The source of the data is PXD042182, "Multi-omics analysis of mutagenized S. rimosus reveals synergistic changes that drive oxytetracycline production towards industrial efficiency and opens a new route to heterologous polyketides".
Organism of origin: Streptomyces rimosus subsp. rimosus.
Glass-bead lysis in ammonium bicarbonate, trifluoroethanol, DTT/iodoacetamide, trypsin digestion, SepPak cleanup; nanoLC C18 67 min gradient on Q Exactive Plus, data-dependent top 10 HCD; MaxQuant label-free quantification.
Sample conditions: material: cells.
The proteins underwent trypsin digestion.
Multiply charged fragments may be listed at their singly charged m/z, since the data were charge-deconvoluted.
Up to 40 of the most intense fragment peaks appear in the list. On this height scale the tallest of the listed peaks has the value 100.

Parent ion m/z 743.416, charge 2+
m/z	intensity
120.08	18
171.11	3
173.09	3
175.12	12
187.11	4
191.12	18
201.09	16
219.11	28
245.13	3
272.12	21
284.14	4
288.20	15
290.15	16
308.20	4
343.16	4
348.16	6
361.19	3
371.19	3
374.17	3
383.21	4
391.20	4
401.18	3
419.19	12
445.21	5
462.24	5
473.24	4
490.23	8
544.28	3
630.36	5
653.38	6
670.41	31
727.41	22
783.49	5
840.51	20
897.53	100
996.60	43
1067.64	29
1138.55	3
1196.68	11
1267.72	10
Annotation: 175.12 (y1), 288.20 (y2), 670.41 (y5), 783.49 (y6), 840.51 (y7), 897.53 (y8), 996.60 (y9), 1067.64 (y10), 1196.68 (y11), 1267.72 (y12), 219.11 (b2), 290.15 (b3), 419.19 (b4), 490.23 (b5), 653.38 (y5-NH3), 401.18 (b4-H2O), 191.12 (a2), 391.20 (a4), 462.24 (a5), 171.11 (internal-AV), 173.09 (internal-AE-CO), 201.09 (internal-AE), 272.12 (internal-AEA), 284.14 (internal-PW), 348.16 (internal-FAE), 371.19 (internal-AEAV), 383.21 (internal-PWV), 120.08 (imm F)
Sequence: AFAEAVGGLPWVLR
P(correct): 0.99
Formula: C71H108N18O17; Intensity explained: 88%; Observed mass: 1484.817 Da